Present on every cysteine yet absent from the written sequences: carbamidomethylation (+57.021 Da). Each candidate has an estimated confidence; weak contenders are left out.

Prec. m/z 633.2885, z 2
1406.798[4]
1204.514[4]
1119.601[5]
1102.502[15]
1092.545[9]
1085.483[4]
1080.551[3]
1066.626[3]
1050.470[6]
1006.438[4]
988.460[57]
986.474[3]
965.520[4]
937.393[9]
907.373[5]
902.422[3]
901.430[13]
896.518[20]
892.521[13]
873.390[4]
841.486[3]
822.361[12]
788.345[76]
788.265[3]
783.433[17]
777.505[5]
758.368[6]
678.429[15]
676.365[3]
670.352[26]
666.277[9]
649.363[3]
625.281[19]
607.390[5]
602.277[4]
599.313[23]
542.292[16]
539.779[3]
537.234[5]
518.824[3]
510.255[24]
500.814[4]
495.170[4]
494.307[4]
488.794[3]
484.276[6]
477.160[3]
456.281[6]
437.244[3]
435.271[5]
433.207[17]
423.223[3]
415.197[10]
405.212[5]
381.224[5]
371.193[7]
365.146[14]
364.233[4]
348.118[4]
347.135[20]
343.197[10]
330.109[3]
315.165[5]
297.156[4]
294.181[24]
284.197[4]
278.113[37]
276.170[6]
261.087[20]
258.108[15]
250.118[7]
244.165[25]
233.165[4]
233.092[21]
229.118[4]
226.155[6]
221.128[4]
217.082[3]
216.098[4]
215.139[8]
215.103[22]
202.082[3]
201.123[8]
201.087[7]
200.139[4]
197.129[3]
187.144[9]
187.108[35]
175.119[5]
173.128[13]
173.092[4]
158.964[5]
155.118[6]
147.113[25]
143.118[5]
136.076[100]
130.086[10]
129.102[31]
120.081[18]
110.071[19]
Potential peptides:
* YNSIYDSEFK | 99%
Mods: none
Calculated mass: 1264.5612 Da
Precursor mass error: +1.0 ppm
Share of listed intensity explained: 50%
Cleavages seen: 9 of 9
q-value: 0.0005
Source protein: Uncharacterized protein (NCAV_1538, A0A2K5AST3)
Precursor neutral mass: 1264.562 Da
Order taken from the database: none
Assigned peaks: imm. Y at 136.076, y6 at 788.345, y8 at 988.460, b2 at 278.113, y1-H2O at 129.102, y1 at 147.113, y4 at 510.255, y2 at 294.181, b2-NH3 at 261.087, b3-H2O at 347.135, y5 at 625.281, imm. F at 120.081, y9 at 1102.502, b3 at 365.146, y7 at 901.430, internal SI-CO at 173.128, y1-NH3 at 130.086, internal SI at 201.123, a2 at 250.118, y2-H2O at 276.170, y3-H2O at 405.212, internal NSI at 315.165, y9-NH3 at 1085.483, internal YDSE at 495.170, internal NSI-H2O at 297.156, b3-NH3 at 348.118, y3 at 423.223, internal SE at 217.082, internal NS at 202.082

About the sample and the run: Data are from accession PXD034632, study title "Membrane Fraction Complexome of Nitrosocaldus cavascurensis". Species sampled: Candidatus Nitrosocaldus cavascurensis. Sample conditions: material: cell membrane fraction; medium: freshwater medium with 1 mM ammonium chloride and 1 mM pyruvate; setting: bioreactor batch culture at 68 °C, pH 7.0; extract: n-dodecyl-beta-D-maltoside solubilized membrane proteins, blue-native PAGE gel bands. Protein digestion was performed with trypsin. Spectrometer: Q Exactive HF. Note that fragments of known charge are reported as if singly charged.